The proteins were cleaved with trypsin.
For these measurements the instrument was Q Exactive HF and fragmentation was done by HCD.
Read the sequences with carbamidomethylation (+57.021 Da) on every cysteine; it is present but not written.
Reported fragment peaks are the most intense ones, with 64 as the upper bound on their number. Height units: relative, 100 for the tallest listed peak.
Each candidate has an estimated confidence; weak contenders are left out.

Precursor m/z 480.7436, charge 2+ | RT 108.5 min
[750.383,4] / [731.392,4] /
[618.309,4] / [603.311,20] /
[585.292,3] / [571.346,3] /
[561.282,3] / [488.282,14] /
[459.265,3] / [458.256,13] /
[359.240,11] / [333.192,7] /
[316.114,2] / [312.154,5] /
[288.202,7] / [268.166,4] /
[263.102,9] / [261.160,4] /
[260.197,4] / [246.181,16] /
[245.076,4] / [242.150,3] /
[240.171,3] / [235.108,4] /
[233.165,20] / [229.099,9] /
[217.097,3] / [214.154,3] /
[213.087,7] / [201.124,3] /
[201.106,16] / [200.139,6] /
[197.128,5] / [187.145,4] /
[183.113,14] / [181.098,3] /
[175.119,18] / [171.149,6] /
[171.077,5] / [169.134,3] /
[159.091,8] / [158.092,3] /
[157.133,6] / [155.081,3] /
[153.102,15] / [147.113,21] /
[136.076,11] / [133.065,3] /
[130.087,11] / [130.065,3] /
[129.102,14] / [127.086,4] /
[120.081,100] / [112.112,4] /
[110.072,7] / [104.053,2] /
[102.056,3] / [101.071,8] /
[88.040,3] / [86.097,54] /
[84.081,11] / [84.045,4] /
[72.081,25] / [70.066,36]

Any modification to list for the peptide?
Reportable modification: yes; cyclisation to pyroglutamate on the N-terminus.

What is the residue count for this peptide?
Length: 8 residues.

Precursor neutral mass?
Using (m/z − 1.00728) × 2, the mass is 959.473 Da.

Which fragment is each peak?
[(72.081, "imm V"), (84.045, "a_1"), (86.097, "imm L/I"), (88.040, "imm D"), (101.071, "imm Q"), (102.056, "imm E"), (120.081, "imm F"), (158.092, "y_1-NH3"), (175.119, "y_1"), (183.113, "a_2"), (235.108, "int(FD-CO)"), (245.076, "int(DE)"), (263.102, "int(FD)"), (288.202, "y_2"), (316.114, "int(DEA)"), (359.240, "y_3"), (488.282, "y_4"), (585.292, "y_5-H2O"), (603.311, "y_5"), (750.383, "y_6")]

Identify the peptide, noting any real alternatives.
{"[-17.0265]-QVFDEAIR": "99%"}